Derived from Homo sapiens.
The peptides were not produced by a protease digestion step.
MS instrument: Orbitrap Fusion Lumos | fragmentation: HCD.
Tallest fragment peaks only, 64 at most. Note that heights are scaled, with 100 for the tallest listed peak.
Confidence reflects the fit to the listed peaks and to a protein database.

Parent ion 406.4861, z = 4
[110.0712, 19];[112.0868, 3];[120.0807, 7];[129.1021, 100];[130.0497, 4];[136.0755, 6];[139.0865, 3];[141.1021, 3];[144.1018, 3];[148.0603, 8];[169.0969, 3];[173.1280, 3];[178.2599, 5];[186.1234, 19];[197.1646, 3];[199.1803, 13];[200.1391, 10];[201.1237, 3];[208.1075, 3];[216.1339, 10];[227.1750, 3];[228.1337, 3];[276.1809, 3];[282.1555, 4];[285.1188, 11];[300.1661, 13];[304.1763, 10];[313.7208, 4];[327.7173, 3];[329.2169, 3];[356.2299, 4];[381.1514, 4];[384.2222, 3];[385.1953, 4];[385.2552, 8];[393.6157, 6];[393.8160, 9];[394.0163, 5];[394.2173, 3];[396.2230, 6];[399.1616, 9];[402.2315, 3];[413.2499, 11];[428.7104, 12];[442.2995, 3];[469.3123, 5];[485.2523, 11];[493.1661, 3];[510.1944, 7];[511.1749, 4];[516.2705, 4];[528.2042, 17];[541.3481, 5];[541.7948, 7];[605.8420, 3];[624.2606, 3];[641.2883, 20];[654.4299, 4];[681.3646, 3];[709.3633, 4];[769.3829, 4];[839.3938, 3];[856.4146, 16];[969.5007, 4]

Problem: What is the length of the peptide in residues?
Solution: Residue count: 14.

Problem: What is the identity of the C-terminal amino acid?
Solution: E, that is, glutamate.

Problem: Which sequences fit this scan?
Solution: GKNIKIISKIENHE
How sure: confident

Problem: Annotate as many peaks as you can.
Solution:
H immonium 110.07
y1-H2O 130.05
y1 148.06
b2-NH3 169.10
IS-CO internal 173.13
b2 186.12
II-CO internal 199.18
NI-CO internal 200.14
IS internal 201.12
SK internal 216.13
II internal 227.18
NI internal 228.13
b3-H2O 282.16
y2 285.12
b3 300.17
b6++ 327.72
ISK internal 329.22
KNI internal 356.23
y3-H2O 381.15
y6++ 385.20
a4 385.26
b4-NH3 396.22
y3 399.16
p-NH3++++ 402.23
b4 413.25
y7++ 428.71
KIIS internal 442.30
NIKI internal 469.31
y8++ 485.25
y4-H2O 510.19
y4-NH3 511.17
y4 528.20
b5 541.35
y9++ 541.79
y10++ 605.84
y5-NH3 624.26
y5 641.29
b6 654.43
y6 769.38
y7-NH3 839.39
y7 856.41
y8 969.50

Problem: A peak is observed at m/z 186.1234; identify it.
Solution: The peak at m/z 186.1234 belongs to b2, i.e. the first 2 residues (GK), charge 1+.

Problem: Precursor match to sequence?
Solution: The m/z calculates to 406.4861, so the error is +0.1 ppm.

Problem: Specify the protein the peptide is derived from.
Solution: Pyruvate kinase PKM (PKM, P14618), residues 262 to 275.